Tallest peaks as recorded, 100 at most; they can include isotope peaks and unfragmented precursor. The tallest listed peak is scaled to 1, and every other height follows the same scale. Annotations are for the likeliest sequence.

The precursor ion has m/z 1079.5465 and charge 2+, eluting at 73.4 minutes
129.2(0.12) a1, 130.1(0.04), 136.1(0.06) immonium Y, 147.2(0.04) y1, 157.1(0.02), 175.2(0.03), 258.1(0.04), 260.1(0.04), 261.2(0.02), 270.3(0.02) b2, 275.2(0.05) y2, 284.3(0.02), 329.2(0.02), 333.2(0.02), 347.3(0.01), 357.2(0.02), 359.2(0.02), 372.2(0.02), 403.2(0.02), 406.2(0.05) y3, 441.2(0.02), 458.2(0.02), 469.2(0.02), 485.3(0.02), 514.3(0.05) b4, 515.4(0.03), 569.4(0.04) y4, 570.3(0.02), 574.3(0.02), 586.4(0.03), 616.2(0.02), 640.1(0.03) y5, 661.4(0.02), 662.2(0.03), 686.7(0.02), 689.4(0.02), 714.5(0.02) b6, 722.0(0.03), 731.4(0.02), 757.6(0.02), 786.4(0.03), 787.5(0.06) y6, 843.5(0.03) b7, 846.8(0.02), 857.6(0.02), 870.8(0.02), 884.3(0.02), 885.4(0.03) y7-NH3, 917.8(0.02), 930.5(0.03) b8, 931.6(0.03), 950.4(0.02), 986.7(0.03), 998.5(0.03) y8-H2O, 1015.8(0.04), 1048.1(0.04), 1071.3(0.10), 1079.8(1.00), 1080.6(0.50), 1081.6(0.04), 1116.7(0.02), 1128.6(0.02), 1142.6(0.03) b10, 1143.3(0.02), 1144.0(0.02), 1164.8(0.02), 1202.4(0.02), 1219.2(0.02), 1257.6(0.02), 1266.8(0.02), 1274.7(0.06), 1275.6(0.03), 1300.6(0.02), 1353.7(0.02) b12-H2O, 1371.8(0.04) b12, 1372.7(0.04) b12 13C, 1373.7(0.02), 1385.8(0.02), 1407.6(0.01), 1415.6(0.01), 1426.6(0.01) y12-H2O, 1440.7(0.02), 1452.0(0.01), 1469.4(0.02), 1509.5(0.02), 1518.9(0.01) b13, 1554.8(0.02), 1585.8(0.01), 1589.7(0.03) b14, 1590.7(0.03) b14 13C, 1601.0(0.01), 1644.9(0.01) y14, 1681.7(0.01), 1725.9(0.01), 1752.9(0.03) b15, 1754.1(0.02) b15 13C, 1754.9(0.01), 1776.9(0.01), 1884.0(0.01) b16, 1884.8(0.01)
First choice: RLEDLSESIVNDFAYMKK
ID confidence: almost certain
Elemental formula: C95H152N24O31S | Precursor error: +0.4 ppm | Bonds covered: 12 of 17 | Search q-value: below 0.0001 | Organism: Homo sapiens | Observed mass: 2157.078 Da

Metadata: Sample organism: Homo sapiens. Sample conditions: strain: HEK; material: cell lysate; extract: GFP-Trap immunoprecipitation, on-bead trypsin/LysC digest; time: 2 days after transfection. The protease used was trypsin. The peptide ions were fragmented by HCD; the mass spectrometer was Orbitrap Fusion. Fragment m/z values are accurate only to about 0.5.